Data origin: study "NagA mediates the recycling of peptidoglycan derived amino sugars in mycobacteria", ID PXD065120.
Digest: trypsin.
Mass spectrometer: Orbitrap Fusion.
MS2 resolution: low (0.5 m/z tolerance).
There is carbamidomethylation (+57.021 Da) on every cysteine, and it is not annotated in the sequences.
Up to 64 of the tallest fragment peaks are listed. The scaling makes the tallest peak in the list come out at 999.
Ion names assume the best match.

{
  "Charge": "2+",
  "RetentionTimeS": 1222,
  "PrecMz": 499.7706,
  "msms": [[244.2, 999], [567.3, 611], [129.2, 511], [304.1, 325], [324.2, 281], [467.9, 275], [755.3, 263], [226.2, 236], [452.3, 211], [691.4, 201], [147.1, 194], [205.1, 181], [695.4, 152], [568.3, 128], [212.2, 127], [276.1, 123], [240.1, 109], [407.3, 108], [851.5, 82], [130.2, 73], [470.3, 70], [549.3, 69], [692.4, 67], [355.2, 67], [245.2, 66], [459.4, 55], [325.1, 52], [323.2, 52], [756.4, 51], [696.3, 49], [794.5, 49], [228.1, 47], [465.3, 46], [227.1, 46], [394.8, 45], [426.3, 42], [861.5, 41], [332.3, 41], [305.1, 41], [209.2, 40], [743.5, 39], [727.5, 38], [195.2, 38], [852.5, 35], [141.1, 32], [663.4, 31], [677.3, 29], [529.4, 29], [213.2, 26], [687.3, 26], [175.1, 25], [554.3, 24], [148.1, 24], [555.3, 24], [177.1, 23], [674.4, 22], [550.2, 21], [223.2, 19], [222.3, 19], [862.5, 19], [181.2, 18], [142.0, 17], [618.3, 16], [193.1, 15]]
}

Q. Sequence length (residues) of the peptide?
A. 9 residues.

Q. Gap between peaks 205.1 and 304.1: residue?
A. A difference of 99.0 is observed; it matches valine (V), residue mass 99.1.

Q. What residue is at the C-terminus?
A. Lysine [K].

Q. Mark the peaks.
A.
mz,ion
147.1,y1 +K
244.2,y2 +P
470.3,y4 +PE
567.3,y5 +P
695.4,y6 +K
794.5,y7 +V
851.5,y8 +G
426.3,y8(2+)
205.1,b2 +M(+15.99)G
304.1,b3 +V
529.4,b5 +KP
755.3,b7 +PE
129.2,y1-H2O
226.2,y2-H2O
355.2,y3-H2O
452.3,y4-H2O
549.3,y5-H2O
177.1,a2
276.1,a3
568.3,y5+i
696.3,y6+i
756.4,b7+i

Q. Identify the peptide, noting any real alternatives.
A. M(+15.99)GVKPPEPK
Confidence: confident
Alternative assignments: none found

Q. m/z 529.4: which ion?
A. m/z: 529.4 | Ion: b5 | Description: the first 5 residues (MGVKP), charge 1+

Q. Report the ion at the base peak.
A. The peak at m/z 244.2 is assigned to y2, which represents the last 2 residues (PK), charge 1+.

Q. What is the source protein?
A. AAA_3 ATPase associated with various cellular activities (MSMEI_3066, I7FDE1), residues 231 to 239 (other genes whose proteins hold it: 1).

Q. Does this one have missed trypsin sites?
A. Count: 0.